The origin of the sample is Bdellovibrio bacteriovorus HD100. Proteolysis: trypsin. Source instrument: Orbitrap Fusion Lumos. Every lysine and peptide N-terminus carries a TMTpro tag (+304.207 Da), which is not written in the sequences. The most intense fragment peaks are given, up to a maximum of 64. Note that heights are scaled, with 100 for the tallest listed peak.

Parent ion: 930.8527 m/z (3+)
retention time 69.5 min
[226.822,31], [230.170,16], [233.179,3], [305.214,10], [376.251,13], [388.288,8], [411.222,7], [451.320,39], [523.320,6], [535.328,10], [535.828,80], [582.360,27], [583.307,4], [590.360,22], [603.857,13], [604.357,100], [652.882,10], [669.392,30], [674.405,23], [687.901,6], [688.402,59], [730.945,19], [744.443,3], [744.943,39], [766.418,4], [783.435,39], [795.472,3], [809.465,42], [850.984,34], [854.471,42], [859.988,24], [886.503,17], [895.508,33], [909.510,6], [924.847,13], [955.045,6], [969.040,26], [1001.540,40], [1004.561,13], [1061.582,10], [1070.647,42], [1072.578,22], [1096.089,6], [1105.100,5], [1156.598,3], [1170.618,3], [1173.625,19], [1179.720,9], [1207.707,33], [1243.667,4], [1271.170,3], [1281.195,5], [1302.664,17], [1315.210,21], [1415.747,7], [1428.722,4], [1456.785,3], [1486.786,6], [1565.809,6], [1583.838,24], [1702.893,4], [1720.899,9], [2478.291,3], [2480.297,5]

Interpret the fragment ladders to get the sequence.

In neutral form, the 3+ precursor at m/z 930.8527 has a mass of 2789.536 Da.

In the y series, reading runs from the C-terminus and begins at water plus a proton (19.018):
y1 451.320: +432.302 = K(+304.21)
y2 582.360: +131.040 = M
y3 669.392: +87.032 = S
y4 783.435: +114.043 = N
y5 854.471: +71.036 = A
y6 1001.540: +147.069 = F
y7 1072.578: +71.038 = A
y8 1173.625: +101.047 = T
y9 1302.664: +129.039 = E
y10 1415.747: +113.083 = L/I
y11 1486.786: +71.039 = A
y12 1583.838: +97.052 = P
y13 1720.899: +137.061 = H
Subtract the last y ion from the whole peptide (MH+): 1069.64 = residues left unassigned

The b series is read from the N-terminus and starts from a proton (1.007):
b1 376.251: +375.244 = A with the terminal +304.21
b2 523.320: +147.069 = F
b4 1070.647: +547.327 = perhaps D + K(+304.21) (order unknown)
b5 1207.707: +137.060 = H

These steps get as far as AF(547.327 Da)HPALETAFANSMK, leaving the gaps open. Any L could be I.

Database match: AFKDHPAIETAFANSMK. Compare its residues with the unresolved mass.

- K[TMTpro]D: calculated 547.329, observed 547.327
Its calculated mass is 2789.536 Da, and the precursor gives 2789.536.

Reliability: 0.99
Fragment matches: 451.320 -> y1; 582.360 -> y2; 669.392 -> y3; 783.435 -> y4; 854.471 -> y5; 1001.540 -> y6; 1072.578 -> y7; 1173.625 -> y8; 1302.664 -> y9; 1415.747 -> y10; 1486.786 -> y11; 1583.838 -> y12; 1720.899 -> y13; 376.251 -> b1; 523.320 -> b2; 1070.647 -> b4; 535.828 -> b4^2; 1207.707 -> b5; 604.357 -> b5^2; 652.882 -> b6^2; 688.402 -> b7^2; 744.943 -> b8^2; 809.465 -> b9^2; 859.988 -> b10^2; 895.508 -> b11^2; 969.040 -> b12^2; 1004.561 -> b13^2; 1061.582 -> b14^2; 1105.100 -> b15^2; 1170.618 -> b16^2; 1156.598 -> y8-17; 1702.893 -> y13-18; 850.984 -> b10-18^2; 886.503 -> b11-18^2; 1096.089 -> b15-18^2; 1179.720 -> a5; 924.847 -> parent-18^3; 411.222 -> int(PAIE); 583.307 -> int(PAIETA); 305.214 -> whole tag